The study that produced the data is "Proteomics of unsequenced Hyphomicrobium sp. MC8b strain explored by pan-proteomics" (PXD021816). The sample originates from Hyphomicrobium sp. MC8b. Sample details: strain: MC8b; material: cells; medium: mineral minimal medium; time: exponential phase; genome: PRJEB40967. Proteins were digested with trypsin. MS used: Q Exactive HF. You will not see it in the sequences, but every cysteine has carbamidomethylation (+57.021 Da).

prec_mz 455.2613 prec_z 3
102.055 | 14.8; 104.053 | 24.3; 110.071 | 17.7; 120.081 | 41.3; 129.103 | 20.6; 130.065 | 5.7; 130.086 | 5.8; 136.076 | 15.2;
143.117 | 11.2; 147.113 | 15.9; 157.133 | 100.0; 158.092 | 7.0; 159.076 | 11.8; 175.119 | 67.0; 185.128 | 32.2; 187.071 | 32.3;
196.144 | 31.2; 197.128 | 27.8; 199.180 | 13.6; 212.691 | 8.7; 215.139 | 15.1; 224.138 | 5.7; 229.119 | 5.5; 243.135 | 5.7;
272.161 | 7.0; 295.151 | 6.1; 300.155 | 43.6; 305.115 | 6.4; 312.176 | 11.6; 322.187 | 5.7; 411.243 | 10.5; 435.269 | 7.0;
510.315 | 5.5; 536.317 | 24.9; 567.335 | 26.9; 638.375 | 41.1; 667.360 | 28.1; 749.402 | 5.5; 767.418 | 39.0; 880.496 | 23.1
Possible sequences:
- ALDALLEAGVVHR (confidence 0.99)
PTMs: none
Formula: C60H102N18O18
Explained intensity: 64%
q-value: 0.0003
Peak labels:
102.055  E immonium
110.071  H immonium
157.133  a2
158.092  y1-17
159.076  internal DA-28
175.119  y1
185.128  b2
187.071  internal DA
215.139  internal LE-28
229.119  internal LD
243.135  internal LE
272.161  a3
295.151  y2-17
300.155  b3
312.176  y2
411.243  y3
510.315  y4
567.335  y5
638.375  y6
749.402  y7-18
767.418  y7
880.496  y8